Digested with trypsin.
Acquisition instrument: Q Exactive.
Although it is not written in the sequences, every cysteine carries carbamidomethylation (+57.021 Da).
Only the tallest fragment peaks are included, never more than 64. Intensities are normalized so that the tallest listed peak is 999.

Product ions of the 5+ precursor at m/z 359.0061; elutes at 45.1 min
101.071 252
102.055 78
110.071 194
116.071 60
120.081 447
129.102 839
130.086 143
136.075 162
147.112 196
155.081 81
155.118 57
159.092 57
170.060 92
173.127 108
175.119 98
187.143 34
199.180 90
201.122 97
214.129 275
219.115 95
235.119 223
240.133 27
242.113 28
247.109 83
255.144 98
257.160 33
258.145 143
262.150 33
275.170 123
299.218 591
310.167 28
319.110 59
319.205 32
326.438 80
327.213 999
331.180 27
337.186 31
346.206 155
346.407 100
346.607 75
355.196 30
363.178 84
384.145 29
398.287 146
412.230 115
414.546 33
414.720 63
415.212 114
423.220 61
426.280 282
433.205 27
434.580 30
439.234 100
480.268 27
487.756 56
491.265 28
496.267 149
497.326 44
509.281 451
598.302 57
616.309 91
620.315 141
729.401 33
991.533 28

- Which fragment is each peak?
  147.11 y1 +K; 275.17 y2 +Q; 412.23 y3 +H; 509.28 y4 +P; 255.14 y4(2+); 991.53 y9; 496.27 y9(2+); 331.18 y9(3+); 214.13 b2 +RG; 327.21 b3 +L; 426.28 b4 +V; 129.10 y1-18; 130.09 y1-17; 257.16 y2-18; 258.15 y2-17; 620.32 y5-17; 487.76 y9-17(2+); 299.22 a3; 398.29 a4; 346.21 precursor-64(5+); 155.08 internal PG; 173.13 internal SI-28; 201.12 internal SI; 219.12 internal VM[Oxidation]-28; 235.12 internal PH; 242.11 internal PGS; 247.11 internal VM[Oxidation]; 355.20 internal PGSI; 363.18 internal QPH; 101.07 immonium Q; 110.07 immonium H; 346.41 precursor-64(5+) M+1; 346.61 precursor-64(5+) M+2

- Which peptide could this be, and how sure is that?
  1) RGLVM[Oxidation]VKPGSIQPHQK (prob. 99%)

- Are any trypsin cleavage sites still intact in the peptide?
  missed=1; after R1.

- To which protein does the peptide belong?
  Elongation factor Tu, mitochondrial (Tufm, Q8BFR5, Mus musculus), residues 336 to 351.

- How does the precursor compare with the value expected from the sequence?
  Taking 359.0070 as the calculated m/z, the error equals -2.4 ppm.